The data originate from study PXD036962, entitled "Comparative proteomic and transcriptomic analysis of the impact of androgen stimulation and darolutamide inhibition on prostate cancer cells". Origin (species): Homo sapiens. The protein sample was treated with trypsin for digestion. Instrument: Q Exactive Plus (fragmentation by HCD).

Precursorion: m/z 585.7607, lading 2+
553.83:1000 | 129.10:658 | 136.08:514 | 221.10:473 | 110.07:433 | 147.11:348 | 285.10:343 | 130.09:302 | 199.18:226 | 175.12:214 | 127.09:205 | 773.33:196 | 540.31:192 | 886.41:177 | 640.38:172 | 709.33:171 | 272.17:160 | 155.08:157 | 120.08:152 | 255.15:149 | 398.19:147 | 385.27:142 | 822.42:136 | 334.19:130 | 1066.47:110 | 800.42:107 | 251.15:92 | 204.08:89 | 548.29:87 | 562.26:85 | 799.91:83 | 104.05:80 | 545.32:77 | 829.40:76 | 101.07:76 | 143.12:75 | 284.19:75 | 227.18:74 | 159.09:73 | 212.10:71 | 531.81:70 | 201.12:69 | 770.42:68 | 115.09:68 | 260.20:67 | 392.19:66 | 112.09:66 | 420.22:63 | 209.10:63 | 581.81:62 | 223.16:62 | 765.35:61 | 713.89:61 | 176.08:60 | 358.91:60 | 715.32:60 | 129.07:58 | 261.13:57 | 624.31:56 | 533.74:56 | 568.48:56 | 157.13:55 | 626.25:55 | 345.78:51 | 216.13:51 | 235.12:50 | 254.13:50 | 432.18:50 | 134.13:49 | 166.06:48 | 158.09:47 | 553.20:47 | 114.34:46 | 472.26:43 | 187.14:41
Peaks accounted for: y1 +K (147.11); y3 +NM (392.19); y5 +SM(ox) (626.25); y6 +F (773.33); y7 +I (886.41); b2 +M(ox)H (285.10); b3 +I (398.19); y1-18 (129.10); y1-17 (130.09); y5-64 (562.26); y6-64 (709.33); y7-64 (822.42); b2-64 (221.10); b3-64 (334.19); b6-64 (715.32); immonium M (104.05); immonium H (110.07); immonium F (120.08)
Peptide call: M(ox)HIFSM(ox)NMK
Est. probability: 90%
Other possibilities: M(ox)HIFSMNM(ox)K, probability 5%
Too few site-determining ions to place the modification firmly.
Mods: oxidation on M1 and oxidation on M6; Monoisotopic mass: 1169.5032 Da; Share of listed intensity explained: 40%; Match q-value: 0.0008; Protein's organism: Homo sapiens; Precursor neutral mass: 1169.507 Da; Order taken from the database: M1-H2, S5-M6, N7-M8